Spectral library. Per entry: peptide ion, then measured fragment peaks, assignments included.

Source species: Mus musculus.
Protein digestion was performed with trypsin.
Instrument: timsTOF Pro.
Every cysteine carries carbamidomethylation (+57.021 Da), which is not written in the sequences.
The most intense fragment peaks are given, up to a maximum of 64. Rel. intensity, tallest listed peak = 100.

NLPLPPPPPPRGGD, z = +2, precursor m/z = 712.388
(228.134, 1) [b2+]
(325.187, 7) [b3+]
(421.246, 3) [b4-NH3+]
(438.274, 4) [b4+]
(535.324, 2) [b5+]
(536.323, 2)
(695.347, 3) [y7+]
(792.401, 16) [y8+]
(889.448, 7)
(889.456, 5) [y9+]
(986.455, 2)
(986.464, 2)
(986.507, 100) [y10+]
(1196.644, 18) [y12+]
(1263.510, 4)
(1309.724, 2) [y13+]
(1405.537, 1)
(1423.541, 5)
(1423.772, 8) [prec+]
Est. probability: 0.99